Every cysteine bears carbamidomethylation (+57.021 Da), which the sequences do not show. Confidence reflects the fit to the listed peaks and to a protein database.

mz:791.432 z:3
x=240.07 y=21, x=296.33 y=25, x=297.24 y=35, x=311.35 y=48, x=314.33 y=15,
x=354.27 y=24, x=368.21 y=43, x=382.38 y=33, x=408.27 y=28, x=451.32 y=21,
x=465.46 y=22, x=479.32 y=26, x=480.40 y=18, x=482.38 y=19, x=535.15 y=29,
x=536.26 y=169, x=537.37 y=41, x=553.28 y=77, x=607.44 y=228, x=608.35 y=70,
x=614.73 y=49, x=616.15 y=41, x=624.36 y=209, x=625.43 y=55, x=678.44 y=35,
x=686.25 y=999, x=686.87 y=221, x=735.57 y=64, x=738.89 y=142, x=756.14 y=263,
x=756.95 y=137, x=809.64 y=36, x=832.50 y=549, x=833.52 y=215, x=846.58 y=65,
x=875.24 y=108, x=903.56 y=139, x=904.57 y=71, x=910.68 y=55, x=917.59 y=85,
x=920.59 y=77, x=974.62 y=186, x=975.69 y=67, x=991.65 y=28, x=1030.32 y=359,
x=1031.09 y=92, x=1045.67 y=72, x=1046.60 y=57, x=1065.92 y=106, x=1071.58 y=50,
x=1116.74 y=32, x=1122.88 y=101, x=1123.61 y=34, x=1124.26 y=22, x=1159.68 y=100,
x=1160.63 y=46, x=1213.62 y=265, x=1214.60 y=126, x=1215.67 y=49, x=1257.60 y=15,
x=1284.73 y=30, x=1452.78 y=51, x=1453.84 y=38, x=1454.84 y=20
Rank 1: KLWTVQM[Oxidation]PAAILTMNLLEQR, very likely
Formula: C106H178N28O29S2 | Theoretical neutral mass: 2371.2756 Da | Intensity explained: 13% | Cleavages seen: 5 of 19 | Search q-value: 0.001 | From protein: BBSome complex member BBS1 (Bbs1, Q3V3N7) | Position in protein: 320-339 | Organism: Mus musculus | Neutral mass: 2371.274 Da | Residues whose order the peaks leave open: W3-P8, I11-R20
Interpreted peaks: 616.15 [y10^2], 686.87 [y12^2], 1065.92 [y18^2], 1122.88 [y19^2], 1071.58 [b9], 536.26 [b9^2], 1284.73 [y11-NH3], 903.56 [y7 or b7]

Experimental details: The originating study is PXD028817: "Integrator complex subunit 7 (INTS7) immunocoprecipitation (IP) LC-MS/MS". Taxonomy: Mus musculus. The sample: strain: C57BL/6; material: bone marrow mesenchymal stem cells; treatment: anti-INTS7 immunoprecipitation; medium: mouse BM-MSC complete medium; extract: anti-INTS7 immunoprecipitate, in-gel digest. Proteins were proteolysed with trypsin. The data come from LTQ Orbitrap Velos. Fragment masses are of low resolution, good to about 0.5 m/z.